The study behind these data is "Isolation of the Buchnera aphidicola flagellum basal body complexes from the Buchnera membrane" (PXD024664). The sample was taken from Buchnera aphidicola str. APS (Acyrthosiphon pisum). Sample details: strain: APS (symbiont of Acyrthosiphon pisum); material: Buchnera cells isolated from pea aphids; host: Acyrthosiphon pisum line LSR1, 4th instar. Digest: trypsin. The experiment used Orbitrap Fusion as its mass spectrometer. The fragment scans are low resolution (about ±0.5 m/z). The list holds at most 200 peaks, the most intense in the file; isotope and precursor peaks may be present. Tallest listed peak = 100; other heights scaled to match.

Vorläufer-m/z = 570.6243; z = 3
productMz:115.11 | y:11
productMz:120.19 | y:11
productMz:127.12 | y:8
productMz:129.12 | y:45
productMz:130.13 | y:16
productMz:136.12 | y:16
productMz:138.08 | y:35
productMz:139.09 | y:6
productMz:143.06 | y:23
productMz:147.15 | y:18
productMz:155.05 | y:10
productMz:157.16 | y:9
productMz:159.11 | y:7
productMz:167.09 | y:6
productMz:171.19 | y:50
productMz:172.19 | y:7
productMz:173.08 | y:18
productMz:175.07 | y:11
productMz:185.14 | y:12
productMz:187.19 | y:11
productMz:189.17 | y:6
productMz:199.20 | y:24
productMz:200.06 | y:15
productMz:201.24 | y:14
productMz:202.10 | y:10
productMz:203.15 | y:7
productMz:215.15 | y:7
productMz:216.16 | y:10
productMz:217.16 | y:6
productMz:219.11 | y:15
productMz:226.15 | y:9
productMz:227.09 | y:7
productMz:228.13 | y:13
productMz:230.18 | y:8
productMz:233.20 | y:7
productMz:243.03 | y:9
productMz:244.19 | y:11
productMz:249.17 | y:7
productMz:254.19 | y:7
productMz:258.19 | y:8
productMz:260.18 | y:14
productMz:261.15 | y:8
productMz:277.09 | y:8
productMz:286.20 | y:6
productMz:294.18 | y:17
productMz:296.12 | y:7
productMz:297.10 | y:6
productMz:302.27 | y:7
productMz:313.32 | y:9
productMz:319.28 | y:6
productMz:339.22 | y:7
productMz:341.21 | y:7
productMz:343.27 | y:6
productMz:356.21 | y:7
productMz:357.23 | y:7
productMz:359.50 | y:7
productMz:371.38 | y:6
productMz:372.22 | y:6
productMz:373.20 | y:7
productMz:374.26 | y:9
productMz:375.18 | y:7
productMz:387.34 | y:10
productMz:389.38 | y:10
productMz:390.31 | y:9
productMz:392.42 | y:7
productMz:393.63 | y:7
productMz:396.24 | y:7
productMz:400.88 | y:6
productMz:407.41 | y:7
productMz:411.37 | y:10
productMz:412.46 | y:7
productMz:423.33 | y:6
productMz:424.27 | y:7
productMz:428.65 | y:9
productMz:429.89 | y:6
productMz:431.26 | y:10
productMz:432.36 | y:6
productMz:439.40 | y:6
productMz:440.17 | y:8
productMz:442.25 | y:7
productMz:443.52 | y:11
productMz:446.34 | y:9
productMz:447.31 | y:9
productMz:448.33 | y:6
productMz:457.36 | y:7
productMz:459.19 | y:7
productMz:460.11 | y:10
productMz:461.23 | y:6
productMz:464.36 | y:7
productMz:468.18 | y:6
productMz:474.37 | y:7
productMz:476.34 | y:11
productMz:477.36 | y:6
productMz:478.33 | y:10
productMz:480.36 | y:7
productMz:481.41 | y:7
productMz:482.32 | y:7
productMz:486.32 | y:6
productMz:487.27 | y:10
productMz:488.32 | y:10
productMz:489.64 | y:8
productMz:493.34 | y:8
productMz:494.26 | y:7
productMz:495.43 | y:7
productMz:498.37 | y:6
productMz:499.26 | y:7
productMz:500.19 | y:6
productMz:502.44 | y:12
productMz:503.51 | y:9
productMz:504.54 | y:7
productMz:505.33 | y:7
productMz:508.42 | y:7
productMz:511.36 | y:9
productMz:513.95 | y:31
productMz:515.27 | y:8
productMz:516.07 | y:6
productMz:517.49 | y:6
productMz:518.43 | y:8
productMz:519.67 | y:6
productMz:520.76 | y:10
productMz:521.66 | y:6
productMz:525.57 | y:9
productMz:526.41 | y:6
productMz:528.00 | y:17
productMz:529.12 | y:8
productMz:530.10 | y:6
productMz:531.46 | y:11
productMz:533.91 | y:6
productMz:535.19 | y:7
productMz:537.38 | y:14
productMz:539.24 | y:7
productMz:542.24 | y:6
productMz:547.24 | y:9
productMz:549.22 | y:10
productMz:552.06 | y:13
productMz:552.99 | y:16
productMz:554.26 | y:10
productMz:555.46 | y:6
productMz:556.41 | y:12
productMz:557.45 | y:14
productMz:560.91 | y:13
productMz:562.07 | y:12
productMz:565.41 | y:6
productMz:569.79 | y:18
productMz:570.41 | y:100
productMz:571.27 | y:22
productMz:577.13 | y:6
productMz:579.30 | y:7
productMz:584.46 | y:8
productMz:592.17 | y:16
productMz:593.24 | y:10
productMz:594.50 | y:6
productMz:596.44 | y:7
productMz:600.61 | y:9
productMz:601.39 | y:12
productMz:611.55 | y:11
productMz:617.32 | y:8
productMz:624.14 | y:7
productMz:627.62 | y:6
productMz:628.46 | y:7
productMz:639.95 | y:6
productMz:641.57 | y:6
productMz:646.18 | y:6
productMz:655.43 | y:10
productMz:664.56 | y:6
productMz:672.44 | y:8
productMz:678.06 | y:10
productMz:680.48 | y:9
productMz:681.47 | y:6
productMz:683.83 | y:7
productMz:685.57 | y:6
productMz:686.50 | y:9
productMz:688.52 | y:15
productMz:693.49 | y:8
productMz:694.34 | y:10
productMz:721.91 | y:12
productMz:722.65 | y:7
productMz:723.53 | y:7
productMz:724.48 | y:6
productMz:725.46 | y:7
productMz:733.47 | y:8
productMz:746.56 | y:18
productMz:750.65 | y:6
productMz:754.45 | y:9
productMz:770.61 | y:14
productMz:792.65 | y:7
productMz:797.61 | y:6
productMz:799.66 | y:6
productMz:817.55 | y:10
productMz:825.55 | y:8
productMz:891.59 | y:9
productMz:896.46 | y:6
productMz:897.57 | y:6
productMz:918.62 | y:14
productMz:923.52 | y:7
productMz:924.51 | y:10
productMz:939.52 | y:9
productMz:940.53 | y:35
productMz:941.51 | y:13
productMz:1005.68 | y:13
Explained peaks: y1 (147.15), y3 (389.38), y4 (502.44), y5 (601.39), y6 (688.52), y7 (817.55), y8 (918.62), y9 (1005.68), y13++ (746.56), b2 (219.11), b5 (592.17), y1-H2O (129.12)
Possible identities:
1. AM[Oxidation]MQNLSTESVINKK [firm]
Modified residues: oxidation on M2
Explained intensity: 10%
Bonds covered: 10 of 14
Observed mass: 1708.851 Da
Residues whose order the peaks leave open: A1-M2, M3-N5, N13-K14